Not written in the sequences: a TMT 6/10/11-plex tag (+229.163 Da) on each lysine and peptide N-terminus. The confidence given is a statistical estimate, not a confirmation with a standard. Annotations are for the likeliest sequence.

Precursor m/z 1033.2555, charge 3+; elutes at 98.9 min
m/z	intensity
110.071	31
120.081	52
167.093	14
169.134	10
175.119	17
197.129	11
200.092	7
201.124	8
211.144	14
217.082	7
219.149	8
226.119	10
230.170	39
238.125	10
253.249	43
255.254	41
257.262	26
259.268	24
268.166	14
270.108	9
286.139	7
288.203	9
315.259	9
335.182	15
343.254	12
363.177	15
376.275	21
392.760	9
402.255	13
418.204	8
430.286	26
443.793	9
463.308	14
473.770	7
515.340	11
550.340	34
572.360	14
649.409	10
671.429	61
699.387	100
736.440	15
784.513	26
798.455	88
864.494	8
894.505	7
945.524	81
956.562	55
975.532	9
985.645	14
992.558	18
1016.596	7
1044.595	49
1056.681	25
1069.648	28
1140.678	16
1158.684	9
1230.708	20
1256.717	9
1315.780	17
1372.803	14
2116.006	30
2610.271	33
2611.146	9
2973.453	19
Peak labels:
  376.275 y1+ +K
  463.308 y2+ +S
  550.340 y3+ +S
  649.409 y4+ +V
  736.440 y5+ +S
  864.494 y6+ +Q
  992.558 y7+ +Q
  1315.780 y10+ +PLI
  1372.803 y11+ +G
  402.255 b2+ +TA
  515.340 b3+ +I
  572.360 b4+ +G
  671.429 b5+ +V
  784.513 b6+ +L
  956.562 b8+ +GD
  1069.648 b9+ +L
  1140.678 b10+ +A
  975.532 y7-NH3+
  226.119 int(AGP)
  268.166 int(GPL)
  286.139 int(LGD)
  230.170 cleaved tag
Candidate: TAIGVLGDLADTLGGAAGPLIQQSVSSK
Probability: 0.99
Formula: C130[13C]8H235N33[15N]2O44
Monoisotopic mass: 3096.7436 Da
Precursor error: +0.3 ppm
Share of listed intensity explained: 32%
Backbone bonds with an ion: 17 of 27
From protein: Importin subunit beta-1 (KIW84_070679, A0A9D4ZUS0)
Species: Pisum sativum
Observed mass: 3096.745 Da
Order taken from the database: T1-A2, G7-D8, D11-A17, P19-I21

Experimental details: Organism(s): Lathyrus oleraceus subsp. oleraceus. Sample conditions: material: seed protein isolate. Proteolysis: trypsin. Instrument used: Q Exactive.